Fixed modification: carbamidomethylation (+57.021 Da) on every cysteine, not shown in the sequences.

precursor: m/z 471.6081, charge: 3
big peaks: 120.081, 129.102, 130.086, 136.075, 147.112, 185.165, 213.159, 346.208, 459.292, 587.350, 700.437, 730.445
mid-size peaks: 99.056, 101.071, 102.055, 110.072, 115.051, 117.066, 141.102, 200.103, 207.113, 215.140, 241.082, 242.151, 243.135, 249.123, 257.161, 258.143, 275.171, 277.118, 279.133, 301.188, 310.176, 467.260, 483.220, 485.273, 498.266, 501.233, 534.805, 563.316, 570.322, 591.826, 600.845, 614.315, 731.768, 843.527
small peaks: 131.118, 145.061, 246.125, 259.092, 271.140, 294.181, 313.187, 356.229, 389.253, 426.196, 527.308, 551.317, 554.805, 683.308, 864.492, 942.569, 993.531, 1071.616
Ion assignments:
mz,ion
101.071,Q immonium
102.055,E immonium
129.102,y1-H2O
130.086,y1-NH3
147.112,y1
185.165,a2
200.103,int AQ
213.159,b2
215.140,int LE-CO
241.082,int EE-H2O
242.151,int LQ
243.135,int LE
257.161,y2-H2O
258.143,y2-NH3
259.092,int EE
275.171,y2
294.181,y5^2
313.187,int QLA
346.208,y3
356.229,int K[+114.0429]L
459.292,y4
467.260,int EK[+114.0429]L-H2O
483.220,int EEK[+114.0429]-H2O
485.273,int EK[+114.0429]L
501.233,int EEK[+114.0429]
527.308,y8-H2O^2
570.322,y5-NH3
587.350,y5
591.826,y9-H2O^2
614.315,int LEEK[+114.0429]
700.437,y6
942.569,y7
1071.616,y8
Ranked matches: {"VLEEK[+114.0429]LQLAQK": 0.99}
PTMs: a diglycine remnant of ubiquitin on K5; Chemical formula: C62H109N17O20; Share of listed intensity explained: 65%; Protein match: Outer kinetochore KNL1 complex subunit ZWINT (Zwint, Q9CQU5); Location: 150-160; Taxon: Mus musculus; Measured neutral mass: 1411.802 Da; Order not fixed by the main ion series: V1-L2

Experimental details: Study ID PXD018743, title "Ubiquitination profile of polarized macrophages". The sample comes from Mus musculus. Sample details: material: macrophages; treatment: vehicle (PBS); extract: K-ε-GG ubiquitin remnant peptide enrichment. The digest was prepared with trypsin. Fragmentation was carried out by HCD, with Q Exactive as the instrument.